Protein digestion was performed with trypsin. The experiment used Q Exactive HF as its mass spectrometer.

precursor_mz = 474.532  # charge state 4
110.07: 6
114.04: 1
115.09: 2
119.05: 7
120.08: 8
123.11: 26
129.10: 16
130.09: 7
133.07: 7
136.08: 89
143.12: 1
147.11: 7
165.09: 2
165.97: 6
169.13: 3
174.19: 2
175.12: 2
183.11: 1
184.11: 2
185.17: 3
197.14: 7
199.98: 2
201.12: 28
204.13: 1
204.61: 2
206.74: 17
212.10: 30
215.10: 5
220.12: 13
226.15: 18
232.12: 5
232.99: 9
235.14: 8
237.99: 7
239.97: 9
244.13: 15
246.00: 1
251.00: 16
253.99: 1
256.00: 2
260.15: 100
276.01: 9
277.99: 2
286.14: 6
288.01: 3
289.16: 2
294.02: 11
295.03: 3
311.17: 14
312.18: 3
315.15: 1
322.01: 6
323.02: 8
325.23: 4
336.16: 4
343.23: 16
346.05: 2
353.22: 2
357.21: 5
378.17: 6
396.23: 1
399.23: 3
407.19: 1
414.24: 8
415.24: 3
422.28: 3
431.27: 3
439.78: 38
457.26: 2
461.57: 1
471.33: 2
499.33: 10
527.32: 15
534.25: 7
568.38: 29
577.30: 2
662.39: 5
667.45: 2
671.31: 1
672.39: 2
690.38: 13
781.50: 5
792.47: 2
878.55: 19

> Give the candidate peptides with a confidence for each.
KDGILYVDIPNVPKPVK (99%)

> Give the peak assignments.
147.11 → y1 +K
343.23 → y3 +PV
471.33 → y4 +K
568.38 → y5 +P
667.45 → y6 +V
781.50 → y7 +N
878.55 → y8 +P
439.78 → y8^2
414.24 → b4
527.32 → b5 +L
690.38 → b6 +Y
129.10 → y1-H2O
130.09 → y1-NH3
325.23 → y3-H2O
431.27 → y8-NH3^2
396.23 → b4-H2O
499.33 → a5
662.39 → a6
286.14 → internal DGI
311.17 → internal PNV
378.17 → internal YVD
399.23 → internal DGIL
422.28 → internal VPKP
136.08 → Imm-Y

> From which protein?
DNA-directed RNA polymerase subunit beta (PF1564, Q8U0M3), residues 208 to 224.